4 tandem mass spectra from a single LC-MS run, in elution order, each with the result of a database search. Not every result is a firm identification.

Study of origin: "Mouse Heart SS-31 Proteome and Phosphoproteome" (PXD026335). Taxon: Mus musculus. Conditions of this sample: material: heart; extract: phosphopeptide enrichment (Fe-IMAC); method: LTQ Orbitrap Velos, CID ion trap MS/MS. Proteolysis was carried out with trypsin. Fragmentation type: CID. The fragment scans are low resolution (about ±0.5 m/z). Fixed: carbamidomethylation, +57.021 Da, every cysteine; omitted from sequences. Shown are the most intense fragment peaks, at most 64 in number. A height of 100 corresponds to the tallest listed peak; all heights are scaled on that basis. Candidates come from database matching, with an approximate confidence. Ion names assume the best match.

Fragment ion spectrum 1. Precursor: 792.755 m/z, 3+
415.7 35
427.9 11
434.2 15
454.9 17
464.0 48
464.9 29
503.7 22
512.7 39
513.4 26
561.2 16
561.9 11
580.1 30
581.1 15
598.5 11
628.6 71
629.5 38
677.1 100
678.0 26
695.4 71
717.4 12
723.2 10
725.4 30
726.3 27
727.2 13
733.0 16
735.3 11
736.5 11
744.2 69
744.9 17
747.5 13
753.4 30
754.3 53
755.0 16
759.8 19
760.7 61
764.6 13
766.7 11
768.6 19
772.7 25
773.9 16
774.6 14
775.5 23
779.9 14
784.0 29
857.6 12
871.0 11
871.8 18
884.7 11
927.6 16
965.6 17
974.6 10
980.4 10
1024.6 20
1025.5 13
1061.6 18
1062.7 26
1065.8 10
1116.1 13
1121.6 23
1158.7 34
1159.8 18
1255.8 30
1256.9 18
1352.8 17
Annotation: y8++ (434.2); y10 +PP (1061.6); y11 +P (1158.7); y11++ (580.1); y12 +P (1255.8); y12++ (628.6); y13 +P (1352.8); y13++ (677.1); y14++ +P (725.4); y17++ +PPP (871.0); b9 (927.6); b10 +P (1024.6); b11 +P (1121.6); b22+++ (744.2); b10-H3PO4++ (464.0); b8++ or b9-H3PO4++ (415.7); b11-H3PO4++ or b10++ (512.7); b11++ or b12-H3PO4++ (561.2); b10 13C (1025.5); y11 13C (1159.8); y12 13C (1256.9)
ID: AATS[Phospho]PKPPPPPPPPPAPPKPETK (confidence 80%); alternatively AAT[Phospho]SPKPPPPPPPPPAPPKPETK (confidence 10%)
Localization is not certain.

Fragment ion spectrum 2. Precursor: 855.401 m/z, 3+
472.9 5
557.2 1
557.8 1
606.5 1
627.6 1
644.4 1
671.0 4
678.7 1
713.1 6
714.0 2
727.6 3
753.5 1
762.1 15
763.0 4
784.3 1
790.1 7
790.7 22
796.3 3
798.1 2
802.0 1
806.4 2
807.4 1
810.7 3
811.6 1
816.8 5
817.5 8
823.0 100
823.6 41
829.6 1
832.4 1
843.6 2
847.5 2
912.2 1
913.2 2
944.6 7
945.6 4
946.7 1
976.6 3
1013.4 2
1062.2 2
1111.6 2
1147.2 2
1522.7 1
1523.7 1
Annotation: y9 (944.6); y9++ (472.9); y10 +S[Phospho] (1111.6); y18+++ (713.1); b11++ (671.0); b12++ +I (727.6); y14-H2O++ (790.7); b13-H3PO4 (1522.7); b13-H3PO4++ (762.1); precursor-H3PO4+++ (823.0); y9 13C (945.6); b13-H3PO4 13C (1523.7)
ID: TGIRTDS[Phospho]REDEIS[Phospho]PPPPNPVVK (confidence 80%); alternatively anything else (confidence 20%)

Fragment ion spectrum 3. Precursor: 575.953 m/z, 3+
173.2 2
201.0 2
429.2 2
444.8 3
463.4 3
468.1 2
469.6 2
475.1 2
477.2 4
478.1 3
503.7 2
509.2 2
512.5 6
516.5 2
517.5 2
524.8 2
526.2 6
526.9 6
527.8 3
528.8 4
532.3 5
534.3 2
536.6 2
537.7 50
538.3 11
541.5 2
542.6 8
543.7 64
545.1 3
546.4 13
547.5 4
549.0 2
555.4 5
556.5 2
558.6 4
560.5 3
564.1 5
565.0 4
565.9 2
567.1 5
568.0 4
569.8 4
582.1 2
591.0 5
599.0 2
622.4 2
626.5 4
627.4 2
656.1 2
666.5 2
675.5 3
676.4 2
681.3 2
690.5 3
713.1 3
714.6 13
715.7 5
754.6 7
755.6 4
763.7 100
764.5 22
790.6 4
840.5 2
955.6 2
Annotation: y4 (475.1); y5 +A (546.4); y10++ (599.0); y11++ +N (656.1); y12++ +N (713.1); y13++ +T (763.7); b9++ (526.2); b12++ +EAQ (690.5); y8-H3PO4++ (429.2); y13-H3PO4++ (714.6); b8-H3PO4 (840.5); b9-H3PO4++ (477.2); a2 (173.2); precursor-H3PO4+++ (543.7); y5 13C (547.5)
ID: TVTNNLKS[Phospho]LEAQAEK (confidence 95%)

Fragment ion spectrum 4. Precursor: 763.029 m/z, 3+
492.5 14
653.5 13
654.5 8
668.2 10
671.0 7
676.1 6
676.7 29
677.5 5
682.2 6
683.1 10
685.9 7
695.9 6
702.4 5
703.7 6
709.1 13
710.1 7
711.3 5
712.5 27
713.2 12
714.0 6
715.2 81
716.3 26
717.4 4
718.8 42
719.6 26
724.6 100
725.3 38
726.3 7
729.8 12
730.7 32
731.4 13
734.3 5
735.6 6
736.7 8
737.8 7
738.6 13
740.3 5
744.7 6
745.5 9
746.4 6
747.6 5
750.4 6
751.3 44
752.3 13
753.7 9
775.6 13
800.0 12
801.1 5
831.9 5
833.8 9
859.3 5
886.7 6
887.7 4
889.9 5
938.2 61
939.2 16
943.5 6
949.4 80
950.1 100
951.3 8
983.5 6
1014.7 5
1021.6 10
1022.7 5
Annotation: y9 (983.5); y9++ (492.5); y12++ +HQG (653.5); y13++ +M (718.8); y14++ +L (775.6); y17++ +PDL (938.2); y19+++ +TS[Phospho] (715.2); precursor-H3PO4+++ (730.7)
ID: GSTS[Phospho]PDLLMHQGPPDTAEIIK (confidence 75%); alternatively GS[Phospho]TSPDLLMHQGPPDTAEIIK (confidence 20%); alternatively GST[Phospho]SPDLLMHQGPPDTAEIIK (confidence 5%)
Localization is not certain.